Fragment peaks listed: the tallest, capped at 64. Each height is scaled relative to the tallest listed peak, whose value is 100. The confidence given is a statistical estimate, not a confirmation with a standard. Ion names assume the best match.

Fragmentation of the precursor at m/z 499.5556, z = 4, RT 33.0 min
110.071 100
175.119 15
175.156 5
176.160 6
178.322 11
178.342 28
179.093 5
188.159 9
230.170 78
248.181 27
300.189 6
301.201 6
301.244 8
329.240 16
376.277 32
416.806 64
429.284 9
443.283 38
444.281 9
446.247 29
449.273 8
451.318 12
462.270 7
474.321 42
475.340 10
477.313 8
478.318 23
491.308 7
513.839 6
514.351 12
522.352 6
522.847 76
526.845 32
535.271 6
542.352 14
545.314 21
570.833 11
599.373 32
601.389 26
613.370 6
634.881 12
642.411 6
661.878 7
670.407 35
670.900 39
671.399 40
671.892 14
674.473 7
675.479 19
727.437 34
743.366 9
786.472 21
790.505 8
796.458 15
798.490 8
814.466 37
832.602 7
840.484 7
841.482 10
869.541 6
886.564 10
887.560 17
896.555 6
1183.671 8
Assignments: 376.277 -> y1 +K[TMT6plex], 832.602 -> y3 +K[TMT6plex]V, 416.806 -> y3^2, 474.321 -> y4^2 +N[Deamidated], 522.847 -> y5^2 +P, 329.240 -> b1 +[TMT6plex]-V, 443.283 -> b2 +N, 542.352 -> b3 +V, 599.373 -> b4 +G, 670.407 -> b5 +A, 727.437 -> b6 +G, 814.466 -> b7 +S, 796.458 -> b7-18, 301.244 -> a1, 786.472 -> a7, 110.071 -> Imm-H, 230.170 -> cleaved tag
What it could be:
* [TMT6plex]-VNVGAGSHPN[Deamidated]K[TMT6plex]VK[TMT6plex] (near certain, 99%)
Modified residues: a TMT 6/10/11-plex tag on the N-terminus, deamidation on N10, a TMT 6/10/11-plex tag on K11 and a TMT 6/10/11-plex tag on K13; Calculated monoisotopic mass: 1994.1881 Da; Error: +2.6 ppm; Intensity explained: 52%; Protein match: Filamin-A (FLNA, P21333); Species: Homo sapiens; Measured neutral mass: 1994.193 Da; Order not shown by the fragments: K11-V12

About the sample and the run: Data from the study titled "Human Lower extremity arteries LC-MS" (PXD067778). Species of origin: Homo sapiens. Recorded for this sample: material: lower extremity artery. The proteins underwent trypsin digestion. Note that the data were acquired on TripleTOF 5600 with HCD fragmentation.